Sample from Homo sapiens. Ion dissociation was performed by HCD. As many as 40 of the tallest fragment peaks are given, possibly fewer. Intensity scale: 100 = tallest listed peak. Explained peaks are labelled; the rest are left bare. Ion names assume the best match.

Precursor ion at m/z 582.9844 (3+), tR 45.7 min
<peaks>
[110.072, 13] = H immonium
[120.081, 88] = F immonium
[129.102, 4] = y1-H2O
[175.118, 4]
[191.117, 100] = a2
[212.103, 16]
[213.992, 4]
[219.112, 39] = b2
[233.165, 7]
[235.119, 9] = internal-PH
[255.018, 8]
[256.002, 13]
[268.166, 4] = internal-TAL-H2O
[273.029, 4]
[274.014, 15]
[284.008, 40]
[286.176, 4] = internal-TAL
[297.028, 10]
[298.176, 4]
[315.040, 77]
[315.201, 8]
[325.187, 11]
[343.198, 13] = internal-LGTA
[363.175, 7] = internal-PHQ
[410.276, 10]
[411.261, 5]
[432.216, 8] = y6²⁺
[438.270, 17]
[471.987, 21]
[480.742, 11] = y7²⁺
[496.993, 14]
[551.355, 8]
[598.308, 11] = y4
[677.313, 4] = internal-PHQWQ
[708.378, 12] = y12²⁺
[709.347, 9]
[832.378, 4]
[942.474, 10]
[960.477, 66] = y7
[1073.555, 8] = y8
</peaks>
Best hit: AFLGTALLPHQWQHK
Estimated confidence: probable
Share of listed intensity explained: 56%
Backbone bonds with an ion: 6 of 14
Precursor neutral mass: 1745.931 Da
Residues the ladder does not order: A1-F2, G4-L7, H10-Q11, W12-K15